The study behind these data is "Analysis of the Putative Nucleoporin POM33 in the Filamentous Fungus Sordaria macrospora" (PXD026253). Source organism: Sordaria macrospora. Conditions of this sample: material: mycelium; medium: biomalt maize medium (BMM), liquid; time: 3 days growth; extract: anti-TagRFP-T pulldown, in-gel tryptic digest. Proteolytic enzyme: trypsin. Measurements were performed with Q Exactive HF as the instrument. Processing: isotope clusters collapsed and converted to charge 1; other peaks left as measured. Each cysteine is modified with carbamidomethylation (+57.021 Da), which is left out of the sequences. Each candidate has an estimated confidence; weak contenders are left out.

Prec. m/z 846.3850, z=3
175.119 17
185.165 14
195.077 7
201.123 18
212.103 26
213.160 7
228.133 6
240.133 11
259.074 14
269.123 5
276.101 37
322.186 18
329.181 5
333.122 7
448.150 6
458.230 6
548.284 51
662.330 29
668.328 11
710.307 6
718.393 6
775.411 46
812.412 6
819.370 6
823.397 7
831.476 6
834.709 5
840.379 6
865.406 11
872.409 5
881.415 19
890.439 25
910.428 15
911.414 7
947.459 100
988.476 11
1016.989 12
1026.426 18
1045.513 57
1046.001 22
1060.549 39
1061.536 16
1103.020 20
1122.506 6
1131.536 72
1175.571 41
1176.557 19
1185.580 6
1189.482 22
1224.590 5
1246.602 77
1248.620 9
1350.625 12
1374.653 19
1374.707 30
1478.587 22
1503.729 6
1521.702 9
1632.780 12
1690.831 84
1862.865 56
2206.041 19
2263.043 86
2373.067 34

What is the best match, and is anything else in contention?
M[+15.9949]QGDGGLTEEEKADLGDLNPEFR
Assignment confidence: 99%

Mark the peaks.
y8	947.459
y11	1246.602
y21²⁺	1131.536
y19²⁺	1045.513
y16	1862.865
y4	548.284
y6	775.411
y10	1175.571
y9	1060.549
b2	276.101
y22-NH3	2373.067
y12	1374.707
y5	662.330
b2-CH4SO	212.103
y7	890.439
y20²⁺	1103.020
y15²⁺	881.415
y2	322.186
y1	175.119
b2-NH3	259.074
y18²⁺	1016.989
y14	1632.780
y17²⁺	988.476
b3	333.122
b4	448.150
p-H2O³⁺	840.379
y13	1503.729
y21-H2O²⁺	1122.506
internal LN	228.133
y15-H2O²⁺	872.409
internal EKA	329.181
b3-CH4SO	269.123